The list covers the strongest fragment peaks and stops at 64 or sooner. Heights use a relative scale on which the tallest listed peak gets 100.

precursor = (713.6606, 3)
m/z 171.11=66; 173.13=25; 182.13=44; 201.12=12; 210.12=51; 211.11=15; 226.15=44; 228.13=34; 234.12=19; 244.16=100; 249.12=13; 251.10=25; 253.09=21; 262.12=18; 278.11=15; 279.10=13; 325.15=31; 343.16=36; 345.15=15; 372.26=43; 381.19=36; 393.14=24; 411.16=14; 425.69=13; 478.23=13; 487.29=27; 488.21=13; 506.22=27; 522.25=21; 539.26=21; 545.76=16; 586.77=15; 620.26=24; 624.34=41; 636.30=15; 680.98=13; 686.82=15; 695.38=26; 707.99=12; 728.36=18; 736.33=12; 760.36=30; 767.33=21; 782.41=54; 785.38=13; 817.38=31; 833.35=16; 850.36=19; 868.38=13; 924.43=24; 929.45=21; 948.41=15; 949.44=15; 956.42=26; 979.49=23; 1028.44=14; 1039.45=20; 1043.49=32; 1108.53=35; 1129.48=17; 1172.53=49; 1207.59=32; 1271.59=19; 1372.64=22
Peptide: (ac)-GKDYNFTVENM(ox)SAHDKPK
ID confidence: 85%
Monoisotopic mass: 2137.9739 Da
Precursor error: -6.5 ppm
Protein's organism: Flavobacterium johnsoniae
Fragment matches: int(TV-CO) = 173.13, int(TV) = 201.12, b2-H2O = 210.12, b2-NH3 = 211.11, y2-H2O = 226.15, b2 = 228.13, int(NF-CO) = 234.12, y2 = 244.16, int(FT) = 249.12, int(DY-CO) = 251.10, int(HD) = 253.09, int(NF) = 262.12, int(YN) = 278.11, int(DY) = 279.10, b3-H2O = 325.15, b3 = 343.16, y3 = 372.26, int(HDK) = 381.19, int(DYN) = 393.14, int(SAHD) = 411.16, b7-H2O²⁺ = 425.69, a4 = 478.23, y4 = 487.29, b4-H2O = 488.21, b4 = 506.22, y9²⁺ = 522.25, y10²⁺ = 586.77, b5 = 620.26, y5 = 624.34, y11²⁺ = 636.30, y12²⁺ = 686.82, y6 = 695.38, precursor-NH3³⁺ = 707.99, y13-CH4SO²⁺ = 728.36, y13²⁺ = 760.36, b6 = 767.33, y7 = 782.41, y14-CH4SO²⁺ = 785.38, y14²⁺ = 817.38, b7-H2O = 850.36, b7 = 868.38, y16-CH4SO²⁺ = 924.43, y8 = 929.45, b16²⁺ = 948.41, b8-H2O = 949.44, y16²⁺ = 956.42, y9-CH4SO = 979.49, y9 = 1043.49, y10-CH4SO = 1108.53, y10 = 1172.53, y11-CH4SO = 1207.59, y11 = 1271.59, y12 = 1372.64

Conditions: Sample: Flavobacterium johnsoniae UW101. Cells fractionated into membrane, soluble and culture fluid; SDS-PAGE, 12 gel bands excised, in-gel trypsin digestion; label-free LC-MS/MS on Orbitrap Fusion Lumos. Sample conditions: strain: UW101; material: soluble fraction; extract: SDS-PAGE gel bands, trypsin digest. Digestion: trypsin. Which instrument? Orbitrap Fusion Lumos.